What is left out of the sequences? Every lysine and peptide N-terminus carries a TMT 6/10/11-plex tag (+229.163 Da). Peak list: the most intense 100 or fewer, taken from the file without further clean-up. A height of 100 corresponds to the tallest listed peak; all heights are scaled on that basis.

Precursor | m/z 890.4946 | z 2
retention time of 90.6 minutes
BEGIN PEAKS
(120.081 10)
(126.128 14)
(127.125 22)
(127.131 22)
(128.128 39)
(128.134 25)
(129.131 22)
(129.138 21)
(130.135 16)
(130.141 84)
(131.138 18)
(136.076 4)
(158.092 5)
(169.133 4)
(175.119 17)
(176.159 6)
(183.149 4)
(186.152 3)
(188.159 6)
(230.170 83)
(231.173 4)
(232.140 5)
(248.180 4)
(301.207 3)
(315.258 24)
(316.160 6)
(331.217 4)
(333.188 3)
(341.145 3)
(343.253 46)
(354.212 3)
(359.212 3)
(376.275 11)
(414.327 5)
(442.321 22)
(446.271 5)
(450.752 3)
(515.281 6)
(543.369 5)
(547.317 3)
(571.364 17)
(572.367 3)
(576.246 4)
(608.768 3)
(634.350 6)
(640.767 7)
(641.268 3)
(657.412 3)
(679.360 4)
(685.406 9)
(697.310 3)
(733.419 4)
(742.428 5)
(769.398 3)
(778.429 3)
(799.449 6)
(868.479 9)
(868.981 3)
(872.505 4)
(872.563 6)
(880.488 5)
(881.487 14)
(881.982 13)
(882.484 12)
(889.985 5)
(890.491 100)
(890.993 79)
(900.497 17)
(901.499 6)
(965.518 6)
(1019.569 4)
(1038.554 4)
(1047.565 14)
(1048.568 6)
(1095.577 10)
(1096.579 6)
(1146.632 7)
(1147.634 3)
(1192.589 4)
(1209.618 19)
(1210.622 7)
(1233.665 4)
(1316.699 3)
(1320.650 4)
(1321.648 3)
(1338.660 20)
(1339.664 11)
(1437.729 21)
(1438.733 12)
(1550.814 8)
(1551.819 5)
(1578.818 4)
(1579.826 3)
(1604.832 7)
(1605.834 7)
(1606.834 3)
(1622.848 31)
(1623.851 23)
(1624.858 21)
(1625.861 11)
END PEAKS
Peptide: LVENGGTFVSTLTGR
How sure: secure, 99%
Lower-ranked matches: -
Modified residues: only the fixed ones
Calculated monoisotopic mass: 1778.9730 Da
Order not shown by the fragments: none
Interpreted peaks:
ion	m/z
precursor++	890.49
reporter	130.14
tag ion	230.17
precursor++ isotope	890.99
b1	343.25
reporter	128.13
reporter	128.13
a1	315.26
b2	442.32
reporter	129.13
reporter	127.13
reporter	127.13
y14	1437.73
reporter	129.14
y13	1338.66
y12	1209.62
reporter	131.14
b3	571.36
b7	900.50
y1	175.12
reporter	130.14
reporter	126.13
precursor-H2O++	881.49
b8	1047.57
precursor-H2O++ isotope	881.98
precursor-H2O++ 2nd isotope	882.48
y14 isotope	1438.73
y13 isotope	1339.66
y11	1095.58
imm(F)	120.08
b4	685.41
y12 isotope	1210.62
b9	1146.63
b6	799.45
y3-NH3	316.16
b7 isotope	901.50
b8 isotope	1048.57
y6	634.35
y11 isotope	1096.58
y1-NH3	158.09
a2	414.33
y4	446.27
y8	880.49
y2	232.14
a3	543.37
b5	742.43
y10	1038.55
tag ion isotope	231.17
y13-H2O	1320.65
a8	1019.57
b10	1233.67
y7	733.42
y12-NH3	1192.59
a7	872.51
b11-H2O	1316.70
y13-H2O isotope	1321.65
b3 isotope	572.37
y5	547.32
a4	657.41
y3	333.19
b9 isotope	1147.63

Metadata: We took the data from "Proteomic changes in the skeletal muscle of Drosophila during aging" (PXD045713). Species of origin: Drosophila melanogaster. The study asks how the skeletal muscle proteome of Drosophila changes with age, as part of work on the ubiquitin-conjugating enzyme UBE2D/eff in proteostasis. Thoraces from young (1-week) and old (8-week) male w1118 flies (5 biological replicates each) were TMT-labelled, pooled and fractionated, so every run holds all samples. Recorded for this sample: run type: fraction series; strain: w1118; material: thorax (skeletal muscle), male; mixed conditions: age 1 week and 8 weeks; fraction: 2. enzyme=trypsin. Instrument: Orbitrap Fusion, HCD.